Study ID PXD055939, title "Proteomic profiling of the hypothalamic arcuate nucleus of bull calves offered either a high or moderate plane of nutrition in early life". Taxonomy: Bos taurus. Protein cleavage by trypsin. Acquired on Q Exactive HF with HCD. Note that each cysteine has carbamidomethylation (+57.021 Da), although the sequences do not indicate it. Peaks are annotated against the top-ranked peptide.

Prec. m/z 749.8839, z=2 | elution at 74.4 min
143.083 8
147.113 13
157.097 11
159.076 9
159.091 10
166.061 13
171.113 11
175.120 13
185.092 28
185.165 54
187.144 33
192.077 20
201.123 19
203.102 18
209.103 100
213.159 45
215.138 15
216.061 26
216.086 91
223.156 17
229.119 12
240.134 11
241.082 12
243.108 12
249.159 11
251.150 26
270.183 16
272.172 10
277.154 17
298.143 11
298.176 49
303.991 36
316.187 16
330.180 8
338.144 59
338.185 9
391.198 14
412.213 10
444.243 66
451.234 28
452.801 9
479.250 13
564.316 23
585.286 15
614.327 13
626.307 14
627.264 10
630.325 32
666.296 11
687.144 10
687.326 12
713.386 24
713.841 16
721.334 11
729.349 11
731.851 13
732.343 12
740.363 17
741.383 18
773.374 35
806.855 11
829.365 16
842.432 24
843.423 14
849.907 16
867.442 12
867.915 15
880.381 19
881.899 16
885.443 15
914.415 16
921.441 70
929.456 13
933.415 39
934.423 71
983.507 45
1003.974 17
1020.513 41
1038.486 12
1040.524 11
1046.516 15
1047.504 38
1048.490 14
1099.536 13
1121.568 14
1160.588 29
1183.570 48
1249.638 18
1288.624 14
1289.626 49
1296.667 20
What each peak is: y7 at 921.441, y4 at 444.243, b3-H2O at 298.176, y9 at 1183.570, y8 at 1020.513, y5 at 630.325, b2-H2O at 185.092, a6 at 713.386, y10 at 1296.667, b6 at 741.383, b2 at 203.102, y6-H2O at 740.363, b3 at 316.187, internal-VYQ at 391.198, y1 at 147.113, b4 at 479.250, b8-NH3 at 1038.486, Imm-W at 159.091
Best match: TTIYVYQWPAEK
P(correct): 0.99
Mods: none
Calculated mass: 1497.7504 Da
Mass error: +1.9 ppm
Share of listed intensity explained: 25%
Protein match: apyrase (ENTPD3, A0A3Q1MDD8)
Protein positions: 68-79
Organism: Bos taurus
Neutral mass: 1497.753 Da
Order not fixed by the main ion series: P9-E11